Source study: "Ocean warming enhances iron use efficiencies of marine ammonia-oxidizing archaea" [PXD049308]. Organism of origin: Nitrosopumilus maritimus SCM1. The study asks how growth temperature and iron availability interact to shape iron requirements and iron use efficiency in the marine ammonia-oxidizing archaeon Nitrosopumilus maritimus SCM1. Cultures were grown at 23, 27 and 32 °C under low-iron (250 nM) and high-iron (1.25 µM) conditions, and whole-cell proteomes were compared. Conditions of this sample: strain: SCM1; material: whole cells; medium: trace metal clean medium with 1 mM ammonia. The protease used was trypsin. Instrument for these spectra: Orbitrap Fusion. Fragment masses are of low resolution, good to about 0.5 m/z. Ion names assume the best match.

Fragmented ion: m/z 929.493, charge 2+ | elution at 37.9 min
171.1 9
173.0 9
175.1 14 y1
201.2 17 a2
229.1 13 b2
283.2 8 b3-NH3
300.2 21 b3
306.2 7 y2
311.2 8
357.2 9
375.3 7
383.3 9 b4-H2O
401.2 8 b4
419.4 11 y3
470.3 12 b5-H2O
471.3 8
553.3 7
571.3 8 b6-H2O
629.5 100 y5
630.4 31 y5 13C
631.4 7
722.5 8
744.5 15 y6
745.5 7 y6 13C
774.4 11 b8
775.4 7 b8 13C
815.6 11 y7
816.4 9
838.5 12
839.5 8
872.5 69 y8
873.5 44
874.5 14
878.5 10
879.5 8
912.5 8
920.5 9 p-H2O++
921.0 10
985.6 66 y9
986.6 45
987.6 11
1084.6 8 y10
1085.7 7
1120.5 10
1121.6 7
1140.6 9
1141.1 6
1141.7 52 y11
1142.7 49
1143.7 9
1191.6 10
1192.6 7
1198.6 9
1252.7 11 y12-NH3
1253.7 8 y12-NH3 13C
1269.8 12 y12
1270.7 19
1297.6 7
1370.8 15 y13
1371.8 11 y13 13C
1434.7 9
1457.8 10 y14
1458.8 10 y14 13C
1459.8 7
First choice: DIATSTQGVIGADPILMR
Probability: 99%
Theoretical neutral mass: 1856.9666 Da | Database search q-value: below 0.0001 | Organism: Nitrosopumilus maritimus